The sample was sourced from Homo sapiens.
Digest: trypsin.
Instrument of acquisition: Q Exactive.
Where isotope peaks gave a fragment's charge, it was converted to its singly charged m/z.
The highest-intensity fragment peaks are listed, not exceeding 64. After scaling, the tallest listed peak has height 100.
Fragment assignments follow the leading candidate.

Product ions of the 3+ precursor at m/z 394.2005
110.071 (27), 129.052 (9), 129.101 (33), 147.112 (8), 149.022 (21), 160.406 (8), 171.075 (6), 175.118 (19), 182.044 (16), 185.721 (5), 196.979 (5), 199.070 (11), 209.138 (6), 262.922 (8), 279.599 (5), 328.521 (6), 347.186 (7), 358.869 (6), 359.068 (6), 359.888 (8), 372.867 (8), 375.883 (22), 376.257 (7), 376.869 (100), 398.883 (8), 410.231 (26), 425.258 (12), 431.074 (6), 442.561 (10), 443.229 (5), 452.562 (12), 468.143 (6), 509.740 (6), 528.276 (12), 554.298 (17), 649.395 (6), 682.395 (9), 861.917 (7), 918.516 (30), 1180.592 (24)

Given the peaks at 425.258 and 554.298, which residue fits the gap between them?
The gap amounts to 129.040; the matching residue is glutamate (E) at residue mass 129.043.

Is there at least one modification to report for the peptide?
Yes. What should be reported: oxidation on M2.

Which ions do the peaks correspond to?
175.118 → y1 +R
425.258 → y3 +LH
554.298 → y4 +E
682.395 → y5 +K
410.231 → y6++ +H
918.516 → y7 +V
199.070 → b2-CH4SO
372.867 → parent-CH4SO+++
110.071 → immonium H

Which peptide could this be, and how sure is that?
- DM[Oxidation]VHKELHR (confidence 99%)